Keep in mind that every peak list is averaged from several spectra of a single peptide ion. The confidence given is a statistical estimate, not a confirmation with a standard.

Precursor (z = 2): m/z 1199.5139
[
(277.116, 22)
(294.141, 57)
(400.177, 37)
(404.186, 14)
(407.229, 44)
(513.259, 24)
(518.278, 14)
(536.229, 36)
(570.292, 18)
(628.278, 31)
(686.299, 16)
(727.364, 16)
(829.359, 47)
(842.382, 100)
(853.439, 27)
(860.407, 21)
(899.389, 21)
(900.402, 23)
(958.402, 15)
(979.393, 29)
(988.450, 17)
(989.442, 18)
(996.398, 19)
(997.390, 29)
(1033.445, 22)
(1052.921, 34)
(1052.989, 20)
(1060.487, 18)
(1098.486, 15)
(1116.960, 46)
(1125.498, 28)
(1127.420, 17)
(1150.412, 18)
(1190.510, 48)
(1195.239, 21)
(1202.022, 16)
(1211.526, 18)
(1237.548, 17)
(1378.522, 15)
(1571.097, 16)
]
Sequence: LNEGVDVDGPEEGEEGSDYIQF (prob. 99%)
Matched intensity: 56%
Annotation: y2+ (294.141); y3+ (407.229); y4+ (570.292); y7+ (829.359); y8+ (958.402); b5+ (513.259); b6+ (628.278); b7+ (727.364); b8+ (842.382); b9+ (899.389); b11+ (1125.498); y2-NH3+ (277.116); y10-NH3+ (1127.420); b10-NH3+ (979.393); b12-NH3+ (1237.548); precursor-H2O++ (1190.510); int NEGV (400.177); b9+ M+1 (900.402)

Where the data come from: The sample was sourced from Zea mays. Fragmentation was carried out by CID.